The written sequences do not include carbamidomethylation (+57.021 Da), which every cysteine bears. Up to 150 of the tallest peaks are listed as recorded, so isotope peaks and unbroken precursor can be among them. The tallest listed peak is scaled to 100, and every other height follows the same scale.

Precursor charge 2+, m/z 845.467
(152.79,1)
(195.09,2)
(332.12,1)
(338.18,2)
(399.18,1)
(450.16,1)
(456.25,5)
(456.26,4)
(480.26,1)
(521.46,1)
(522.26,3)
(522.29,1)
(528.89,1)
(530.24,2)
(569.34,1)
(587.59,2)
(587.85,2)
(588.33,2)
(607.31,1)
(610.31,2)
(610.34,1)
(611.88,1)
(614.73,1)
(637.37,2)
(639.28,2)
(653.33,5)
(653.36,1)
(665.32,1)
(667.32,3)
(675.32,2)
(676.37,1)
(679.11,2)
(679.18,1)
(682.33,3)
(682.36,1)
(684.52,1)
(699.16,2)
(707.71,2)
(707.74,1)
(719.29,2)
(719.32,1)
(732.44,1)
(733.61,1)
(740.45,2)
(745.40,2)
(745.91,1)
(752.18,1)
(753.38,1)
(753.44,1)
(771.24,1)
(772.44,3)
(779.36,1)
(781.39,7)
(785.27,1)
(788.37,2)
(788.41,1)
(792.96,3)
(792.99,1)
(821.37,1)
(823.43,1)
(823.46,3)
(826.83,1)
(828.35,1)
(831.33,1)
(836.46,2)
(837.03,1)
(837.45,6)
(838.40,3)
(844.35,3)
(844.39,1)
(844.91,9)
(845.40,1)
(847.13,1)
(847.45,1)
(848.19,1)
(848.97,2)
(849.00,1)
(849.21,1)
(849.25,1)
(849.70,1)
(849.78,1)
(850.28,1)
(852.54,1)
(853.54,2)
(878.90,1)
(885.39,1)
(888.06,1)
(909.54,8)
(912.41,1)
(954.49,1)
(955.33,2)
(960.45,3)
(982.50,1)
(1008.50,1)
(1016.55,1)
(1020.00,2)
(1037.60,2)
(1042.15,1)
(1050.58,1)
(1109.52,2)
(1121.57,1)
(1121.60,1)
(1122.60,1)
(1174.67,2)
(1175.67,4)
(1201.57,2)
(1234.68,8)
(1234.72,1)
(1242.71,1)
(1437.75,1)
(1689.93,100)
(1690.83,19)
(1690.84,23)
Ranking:
1. TVDTVHQGLGLLPPSR (confident)
Mods: none; Share of listed intensity explained: 49%; Bonds covered: 9 of 15; Residues the ladder does not order: T1-V2, D3-T4, L9-G10, P13-R16
Fragment matches: 1689.93 = precursor, 909.54 = y9, 1234.68 = b12, 781.39 = b7, 653.33 = b6, 456.25 = y4, 838.40 = b8, 1037.60 = y10, 1174.67 = y11, 745.40 = y14 2+, 836.46 = precursor-H2O 2+, 637.37 = y12 2+, 587.85 = y11 2+, 1121.60 = b11, 1008.50 = b10, 1122.60 = b11 M+1, 569.34 = y5, 399.18 = b4-H2O, 753.38 = a7, 745.91 = y14 2+ M+1, 852.54 = y8, 821.37 = b8-NH3

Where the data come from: In terms of species, the sample is from Mus musculus. Sample conditions: method: nanoLC-MS/MS, timsTOF Pro. The digesting enzyme was trypsin.